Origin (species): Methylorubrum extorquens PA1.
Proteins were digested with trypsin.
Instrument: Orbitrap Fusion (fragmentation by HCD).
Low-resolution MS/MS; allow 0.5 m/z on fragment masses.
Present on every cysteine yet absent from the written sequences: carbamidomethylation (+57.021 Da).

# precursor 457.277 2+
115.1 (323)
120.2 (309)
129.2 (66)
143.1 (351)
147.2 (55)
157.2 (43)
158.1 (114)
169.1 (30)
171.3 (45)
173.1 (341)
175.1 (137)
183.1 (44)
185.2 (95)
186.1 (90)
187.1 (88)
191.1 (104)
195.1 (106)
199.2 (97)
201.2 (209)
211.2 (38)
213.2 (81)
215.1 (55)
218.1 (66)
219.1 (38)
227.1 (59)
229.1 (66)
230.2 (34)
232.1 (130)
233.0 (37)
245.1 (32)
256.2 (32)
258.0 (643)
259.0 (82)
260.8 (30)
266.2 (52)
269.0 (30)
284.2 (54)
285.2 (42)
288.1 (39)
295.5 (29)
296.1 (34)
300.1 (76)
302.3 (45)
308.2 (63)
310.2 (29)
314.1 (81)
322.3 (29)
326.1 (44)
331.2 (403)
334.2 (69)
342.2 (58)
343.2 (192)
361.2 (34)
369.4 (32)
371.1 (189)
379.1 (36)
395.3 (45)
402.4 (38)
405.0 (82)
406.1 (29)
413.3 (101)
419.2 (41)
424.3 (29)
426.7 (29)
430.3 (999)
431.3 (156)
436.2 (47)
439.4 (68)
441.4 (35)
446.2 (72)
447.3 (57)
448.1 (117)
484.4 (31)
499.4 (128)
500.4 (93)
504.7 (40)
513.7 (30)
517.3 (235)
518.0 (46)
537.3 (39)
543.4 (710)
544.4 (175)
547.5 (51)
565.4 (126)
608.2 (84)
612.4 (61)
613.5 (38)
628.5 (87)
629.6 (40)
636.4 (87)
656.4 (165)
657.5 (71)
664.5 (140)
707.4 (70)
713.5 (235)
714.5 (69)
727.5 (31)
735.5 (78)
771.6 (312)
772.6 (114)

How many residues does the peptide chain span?
The peptide has 9 residues.

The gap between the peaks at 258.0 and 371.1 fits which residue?
Measured gap 113.1 versus residue mass 113.1: a match to leucine or isoleucine (L/I).

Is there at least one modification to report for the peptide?
Negative.

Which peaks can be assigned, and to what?
175.1: y1; 232.1: y2; 331.2: y3; 430.3: y4; 543.4: y5; 656.4: y6; 771.6: y7; 143.1: b2; 258.0: b3; 371.1: b4; 158.1: y1-NH3; 314.1: y3-NH3; 565.4: b6-H2O; 115.1: a2; 448.1: precursor-H2O^2; 431.3: y4 M+1; 544.4: y5 M+1; 657.5: y6 M+1; 772.6: y7 M+1

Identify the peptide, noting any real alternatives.
AADLLVVGR 0.99